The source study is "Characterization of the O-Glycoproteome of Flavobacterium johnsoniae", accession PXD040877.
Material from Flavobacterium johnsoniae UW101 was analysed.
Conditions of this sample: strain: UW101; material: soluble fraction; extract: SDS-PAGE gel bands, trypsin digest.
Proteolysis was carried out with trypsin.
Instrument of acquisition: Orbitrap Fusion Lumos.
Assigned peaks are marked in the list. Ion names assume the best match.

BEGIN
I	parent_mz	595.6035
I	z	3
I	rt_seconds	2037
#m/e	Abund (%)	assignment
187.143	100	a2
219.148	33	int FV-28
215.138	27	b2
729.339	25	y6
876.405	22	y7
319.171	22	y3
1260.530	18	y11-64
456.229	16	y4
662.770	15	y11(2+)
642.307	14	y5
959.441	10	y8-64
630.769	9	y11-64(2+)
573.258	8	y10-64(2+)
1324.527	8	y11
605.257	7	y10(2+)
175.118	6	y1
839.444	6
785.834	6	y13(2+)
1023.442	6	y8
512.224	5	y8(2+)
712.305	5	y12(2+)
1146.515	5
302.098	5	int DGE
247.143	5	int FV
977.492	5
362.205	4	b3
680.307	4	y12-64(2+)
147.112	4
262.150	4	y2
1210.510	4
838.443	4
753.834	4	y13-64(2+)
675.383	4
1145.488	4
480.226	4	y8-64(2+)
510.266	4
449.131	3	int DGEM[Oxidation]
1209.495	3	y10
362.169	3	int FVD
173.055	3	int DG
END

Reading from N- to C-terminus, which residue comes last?
Residue: arginine (R).

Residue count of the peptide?
Length: 15 residues.

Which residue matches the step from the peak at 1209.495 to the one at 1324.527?
Between the peaks lies a gap of 115.032, matching aspartate (D), for which the residue mass is 115.027.

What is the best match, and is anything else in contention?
{"TIFVDGEM[Oxidation]FSWHGSR": 0.99}

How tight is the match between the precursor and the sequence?
Calculation gives m/z 595.6069, hence an error of -5.7 ppm.